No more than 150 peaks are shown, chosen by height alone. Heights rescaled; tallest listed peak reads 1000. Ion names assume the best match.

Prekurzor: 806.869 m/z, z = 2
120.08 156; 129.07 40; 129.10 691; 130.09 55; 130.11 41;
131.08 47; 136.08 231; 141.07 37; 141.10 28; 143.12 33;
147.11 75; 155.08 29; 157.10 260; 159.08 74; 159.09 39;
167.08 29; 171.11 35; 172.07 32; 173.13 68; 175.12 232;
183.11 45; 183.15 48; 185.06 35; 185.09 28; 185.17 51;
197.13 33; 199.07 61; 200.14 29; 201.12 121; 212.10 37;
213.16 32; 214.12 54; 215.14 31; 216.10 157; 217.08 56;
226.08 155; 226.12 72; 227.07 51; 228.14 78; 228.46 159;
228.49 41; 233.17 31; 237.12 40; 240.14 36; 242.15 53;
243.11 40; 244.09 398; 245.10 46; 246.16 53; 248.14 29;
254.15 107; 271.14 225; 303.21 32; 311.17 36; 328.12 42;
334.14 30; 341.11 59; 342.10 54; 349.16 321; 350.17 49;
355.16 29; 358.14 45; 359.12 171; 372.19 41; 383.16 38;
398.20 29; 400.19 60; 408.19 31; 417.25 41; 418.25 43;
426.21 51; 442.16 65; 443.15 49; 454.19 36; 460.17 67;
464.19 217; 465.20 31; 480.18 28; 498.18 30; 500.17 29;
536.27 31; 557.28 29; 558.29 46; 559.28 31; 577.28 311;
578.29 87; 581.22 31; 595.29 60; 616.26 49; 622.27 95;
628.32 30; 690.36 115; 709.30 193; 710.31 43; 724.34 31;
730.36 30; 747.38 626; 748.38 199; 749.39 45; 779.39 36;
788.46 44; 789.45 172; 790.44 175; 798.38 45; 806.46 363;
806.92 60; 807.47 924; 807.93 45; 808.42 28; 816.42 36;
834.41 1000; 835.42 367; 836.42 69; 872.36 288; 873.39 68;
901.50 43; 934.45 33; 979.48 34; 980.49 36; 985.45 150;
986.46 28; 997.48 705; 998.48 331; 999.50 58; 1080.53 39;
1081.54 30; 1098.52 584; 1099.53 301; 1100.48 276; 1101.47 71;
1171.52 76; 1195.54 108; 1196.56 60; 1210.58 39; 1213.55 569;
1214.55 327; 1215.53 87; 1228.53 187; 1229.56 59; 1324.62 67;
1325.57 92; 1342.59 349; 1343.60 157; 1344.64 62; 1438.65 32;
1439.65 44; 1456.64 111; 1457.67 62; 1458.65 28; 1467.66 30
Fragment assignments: 175.12 y1, 246.16 y2, 349.16 y3, 464.19 y4, 577.28 y5, 690.36 y6, 747.38 y7, 834.41 y8, 997.48 y9, 1098.52 y10, 1213.55 y11, 1342.59 y12, 1456.64 y13, 157.10 b2, 271.14 b3, 400.19 b4, 616.26 b6, 730.36 y7-17, 1195.54 y11-18, 1325.57 y12-17, 498.18 b5-17, 129.10 a2, 143.12 internal-GI-28, 171.11 internal-GI, 199.07 internal-DT-18, 216.10 internal-NE-28, 217.08 internal-DT, 226.08 internal-NE-18, 244.09 internal-NE, 341.11 internal-NED-18, 359.12 internal-NED, 136.08 immonium Y, 130.11 a2 iso1, 245.10 internal-NE iso1, 350.17 y3 iso1, 465.20 y4 iso1, 748.38 y7 iso1, 749.39 y7 iso2, 835.42 y8 iso1, 836.42 y8 iso2, 998.48 y9 iso1, 1099.53 y10 iso1, 1214.55 y11 iso1, 1343.60 y12 iso1
Ranked matches:
- GVNEDTYSGILDCAR (0.99)
Mods: none; Backbone bonds with an ion: 13 of 14; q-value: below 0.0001; From protein: Mitochondrial glutamate carrier 1 (SLC25A22, Q9H936); Location: 259-273; Organism: Homo sapiens; Residues whose order the peaks leave open: G1-V2

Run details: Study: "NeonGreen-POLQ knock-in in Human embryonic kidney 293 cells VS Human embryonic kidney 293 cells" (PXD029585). Species sampled: Homo sapiens. Sample details: strain: HEK-293T; material: nuclear extract; extract: mNeonGreen-Trap immunoprecipitation. The digestion used trypsin. Which instrument and fragmentation? Orbitrap Exploris 480 and HCD.